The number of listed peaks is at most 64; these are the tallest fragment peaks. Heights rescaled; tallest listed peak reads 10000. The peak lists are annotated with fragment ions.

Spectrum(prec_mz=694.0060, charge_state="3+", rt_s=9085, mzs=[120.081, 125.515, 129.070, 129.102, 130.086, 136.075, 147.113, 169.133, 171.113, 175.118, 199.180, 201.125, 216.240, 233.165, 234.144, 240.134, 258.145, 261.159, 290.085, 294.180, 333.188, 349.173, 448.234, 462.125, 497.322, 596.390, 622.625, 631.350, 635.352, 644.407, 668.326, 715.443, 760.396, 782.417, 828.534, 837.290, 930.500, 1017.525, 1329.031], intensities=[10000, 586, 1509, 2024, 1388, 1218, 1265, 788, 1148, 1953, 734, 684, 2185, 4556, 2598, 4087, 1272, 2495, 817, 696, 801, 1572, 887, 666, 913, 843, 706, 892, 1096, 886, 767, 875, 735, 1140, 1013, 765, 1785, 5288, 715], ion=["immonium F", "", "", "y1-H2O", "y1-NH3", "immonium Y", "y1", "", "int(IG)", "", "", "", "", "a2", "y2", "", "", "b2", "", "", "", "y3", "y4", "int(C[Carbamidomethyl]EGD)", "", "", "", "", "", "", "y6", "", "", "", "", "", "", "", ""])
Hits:
1. FLVC[Carbamidomethyl]EGDIDHIIGYVDSK, 0.90
Mods: carbamidomethylation on C4; Molecular formula: C93H142N22O30S; Theoretical neutral mass: 2078.9983 Da; Error: -1.0 ppm; Backbone bonds with an ion: 6 of 17; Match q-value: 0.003; Protein: Polyamine export protein (PMI3388, B4F289); Protein positions: 246-263; Taxon: Proteus mirabilis; Observed mass: 2078.996 Da; Residues the ladder does not order: F1-L2, V3-I12, G13-Y14
Probable second peptide in the scan: GSLISGLENALTGR, 2+, precursor 694.38. Ions: y1 175.118, b3 258.145, y3 333.188, y6 631.350, y7 760.396, y9 930.500, y10 1017.525

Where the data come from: Species in the dataset: Candida albicans and Proteus mirabilis HI4320. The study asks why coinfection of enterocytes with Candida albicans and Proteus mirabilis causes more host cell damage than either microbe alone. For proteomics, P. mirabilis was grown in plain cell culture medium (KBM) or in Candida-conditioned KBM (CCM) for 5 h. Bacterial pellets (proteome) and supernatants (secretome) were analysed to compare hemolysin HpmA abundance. The sample: strain: HI4320; medium: KBM cell culture medium; treatment: none (unconditioned medium); time: 5 h. The enzyme used for digestion was trypsin. The mass spectrometer used for acquisition was Q Exactive HF.